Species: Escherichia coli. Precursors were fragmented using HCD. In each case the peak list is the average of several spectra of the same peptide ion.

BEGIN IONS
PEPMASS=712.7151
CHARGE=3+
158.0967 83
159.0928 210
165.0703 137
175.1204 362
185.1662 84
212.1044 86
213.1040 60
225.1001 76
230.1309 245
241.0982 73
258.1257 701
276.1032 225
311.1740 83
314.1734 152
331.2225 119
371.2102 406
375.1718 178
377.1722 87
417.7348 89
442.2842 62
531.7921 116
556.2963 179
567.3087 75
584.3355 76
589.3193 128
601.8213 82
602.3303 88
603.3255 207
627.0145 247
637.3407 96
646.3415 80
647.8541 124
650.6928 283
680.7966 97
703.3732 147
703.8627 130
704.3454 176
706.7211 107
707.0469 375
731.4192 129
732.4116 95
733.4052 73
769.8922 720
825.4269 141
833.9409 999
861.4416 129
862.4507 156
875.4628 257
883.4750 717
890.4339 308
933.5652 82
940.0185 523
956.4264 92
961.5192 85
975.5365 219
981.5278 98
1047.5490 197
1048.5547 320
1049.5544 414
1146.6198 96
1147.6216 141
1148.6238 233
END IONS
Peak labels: y1 +R = 175.1204, y2 +R = 331.2225, y11++ = 647.8541, y13++ +DE = 769.8922, y14++ +K = 833.9409, y15++ +V = 883.4750, y15+++ = 589.3193, y16++ +L = 940.0185, y16+++ = 627.0145, y17++ +A = 975.5365, y17+++ = 650.6928, b2 +WA = 258.1257, b3 +L = 371.2102, b17++ = 981.5278, y5-H2O = 584.3355, y9-NH3++ = 531.7921, y12-H2O++ = 703.3732, y12-NH3++ = 703.8627, b7-NH3 = 825.4269, a2 = 230.1309, p-H2O+++ = 706.7211, p-NH3+++ = 707.0469, imm W = 159.0928
Best candidate: WALVKDEQSVHQIAAERR
Estimated confidence: confident, 99%
Other contenders: n/a
Modified residues: none
Explained intensity: 57%
Bond coverage: 8 of 17
Order not shown by the fragments: D6-E7, Q8-E16